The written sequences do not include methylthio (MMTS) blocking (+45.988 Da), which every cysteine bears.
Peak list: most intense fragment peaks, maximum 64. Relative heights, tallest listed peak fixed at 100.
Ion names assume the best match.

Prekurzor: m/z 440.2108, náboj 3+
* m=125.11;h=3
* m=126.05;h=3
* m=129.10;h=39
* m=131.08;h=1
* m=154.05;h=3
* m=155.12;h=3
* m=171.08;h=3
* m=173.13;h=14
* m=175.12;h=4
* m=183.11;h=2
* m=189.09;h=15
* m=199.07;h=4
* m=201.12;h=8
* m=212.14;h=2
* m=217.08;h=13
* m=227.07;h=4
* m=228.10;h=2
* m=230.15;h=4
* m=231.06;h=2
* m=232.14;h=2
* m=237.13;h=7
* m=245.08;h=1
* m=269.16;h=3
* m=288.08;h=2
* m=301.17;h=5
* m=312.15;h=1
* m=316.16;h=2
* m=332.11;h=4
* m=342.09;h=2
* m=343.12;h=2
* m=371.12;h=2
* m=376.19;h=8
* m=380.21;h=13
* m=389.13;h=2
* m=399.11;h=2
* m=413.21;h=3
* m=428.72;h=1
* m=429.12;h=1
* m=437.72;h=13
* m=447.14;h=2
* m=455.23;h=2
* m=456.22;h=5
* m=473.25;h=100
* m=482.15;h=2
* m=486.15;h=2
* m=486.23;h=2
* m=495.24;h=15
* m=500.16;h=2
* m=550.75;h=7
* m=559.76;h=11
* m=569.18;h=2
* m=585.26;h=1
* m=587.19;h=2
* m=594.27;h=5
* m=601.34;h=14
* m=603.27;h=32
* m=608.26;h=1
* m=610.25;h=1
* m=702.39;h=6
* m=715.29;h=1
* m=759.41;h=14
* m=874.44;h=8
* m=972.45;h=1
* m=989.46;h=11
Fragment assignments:
173.13  a2
175.12  y1
183.11  b2-18
189.09  internal SE-28
199.07  internal SE-18
201.12  b2
212.14  internal TK-18
217.08  internal SE
227.07  internal ED-18
230.15  internal TK
231.06  internal DD
232.14  y2
237.13  y5^2
245.08  internal ED
288.08  internal DDG
301.17  y6^2
312.15  b3-18
332.11  internal SED
376.19  y4
380.21  y8^2
389.13  internal DDGT
428.72  y9-18^2
437.72  y9^2
447.14  internal SEDD
455.23  y5-18
456.22  y5-17
473.25  y5
486.23  y10-18^2
495.24  y10^2
550.75  y11-18^2
559.76  y11^2
594.27  y12-18^2
601.34  y6
603.27  y12^2
702.39  y7
759.41  y8
874.44  y9
989.46  y10
Match: LSEDDGTKPGSGR (prob. 99%)
Modifications: none
Mass error: -4.2 ppm
Measured neutral mass: 1317.611 Da

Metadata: This sample is of Marchantia polymorpha origin. Proteins were proteolysed with trypsin. Recorded with HCD fragmentation (instrument: Orbitrap Exploris 480).